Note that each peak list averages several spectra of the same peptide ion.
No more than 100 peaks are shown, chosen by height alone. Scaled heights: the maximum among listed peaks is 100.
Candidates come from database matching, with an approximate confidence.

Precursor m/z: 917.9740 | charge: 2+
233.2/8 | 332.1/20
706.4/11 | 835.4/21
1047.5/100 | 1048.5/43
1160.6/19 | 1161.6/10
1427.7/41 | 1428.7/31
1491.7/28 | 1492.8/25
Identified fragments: y6 at 706.4, y7 at 835.4, y9 at 1047.5, y9 13C at 1048.5, y10 at 1160.6, y10 13C at 1161.6, y13 at 1491.7, y13 13C at 1492.8
Call: FPVPSM(ox)LPDEAFTVIR (90%)
Calculated monoisotopic mass: 1833.9335 Da | Share of listed intensity explained: 72% | Residues the ladder does not order: F1-V3, P4-M6, P8-D9, A11-R16

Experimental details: Sample species: Zea mays. MS/MS fragmentation: HCD. Expect fragment mass errors of up to 0.5 m/z.